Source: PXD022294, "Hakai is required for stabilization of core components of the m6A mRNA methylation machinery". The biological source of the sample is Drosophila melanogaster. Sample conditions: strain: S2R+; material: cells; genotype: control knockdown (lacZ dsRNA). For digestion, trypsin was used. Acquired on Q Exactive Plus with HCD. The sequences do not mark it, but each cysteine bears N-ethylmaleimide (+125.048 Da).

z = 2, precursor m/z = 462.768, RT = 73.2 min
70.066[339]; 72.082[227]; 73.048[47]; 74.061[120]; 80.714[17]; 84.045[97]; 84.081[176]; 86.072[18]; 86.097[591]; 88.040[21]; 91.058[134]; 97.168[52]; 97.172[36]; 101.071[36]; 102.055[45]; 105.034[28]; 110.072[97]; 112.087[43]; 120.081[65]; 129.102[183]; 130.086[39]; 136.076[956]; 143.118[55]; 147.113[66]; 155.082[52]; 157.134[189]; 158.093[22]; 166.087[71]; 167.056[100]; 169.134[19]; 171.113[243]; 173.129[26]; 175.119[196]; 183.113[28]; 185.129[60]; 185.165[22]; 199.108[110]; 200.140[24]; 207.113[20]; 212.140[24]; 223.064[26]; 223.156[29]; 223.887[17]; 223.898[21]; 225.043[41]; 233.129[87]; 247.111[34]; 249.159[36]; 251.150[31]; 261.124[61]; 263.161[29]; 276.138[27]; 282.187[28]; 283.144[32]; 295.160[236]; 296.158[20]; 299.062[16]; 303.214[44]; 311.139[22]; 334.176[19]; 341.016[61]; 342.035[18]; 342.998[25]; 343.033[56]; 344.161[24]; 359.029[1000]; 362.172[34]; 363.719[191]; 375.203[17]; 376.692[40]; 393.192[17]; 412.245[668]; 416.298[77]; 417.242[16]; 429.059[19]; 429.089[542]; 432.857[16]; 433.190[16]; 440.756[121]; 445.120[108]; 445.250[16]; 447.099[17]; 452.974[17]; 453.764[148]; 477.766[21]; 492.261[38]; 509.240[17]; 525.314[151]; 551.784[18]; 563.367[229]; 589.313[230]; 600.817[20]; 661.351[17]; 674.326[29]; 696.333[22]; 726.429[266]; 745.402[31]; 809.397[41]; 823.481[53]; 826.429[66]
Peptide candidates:
1. TPYFLKR, probability 99%
Modified residues: none
Elemental formula: C45H69N11O10
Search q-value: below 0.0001
Source protein: Derlin (Der-2, Q9VEU2)
Protein positions: 199-205
Measured neutral mass: 923.521 Da
Residues the ladder does not order: none
Assigned peaks:
70.066  immonium P
74.061  a1
84.081  immonium K-NH3
86.097  immonium L/I
112.087  immonium R-NH3
120.081  immonium F
136.076  immonium Y
158.093  y1-NH3
171.113  a2
175.119  y1
199.108  b2
233.129  PY-CO internal
261.124  PY internal
282.187  y4++
283.144  YF-CO internal
303.214  y2
311.139  YF internal
334.176  a3
344.161  b3-H2O
362.172  b3
363.719  y5++
412.245  y6++
416.298  y3
453.764  precursor-H2O++
509.240  b4
563.367  y4
726.429  y5
823.481  y6
Looks chimeric with: LGYPVM(+15.99)AR (2+), giving y3 393.192, y4 492.261, y5 589.313, y7 809.397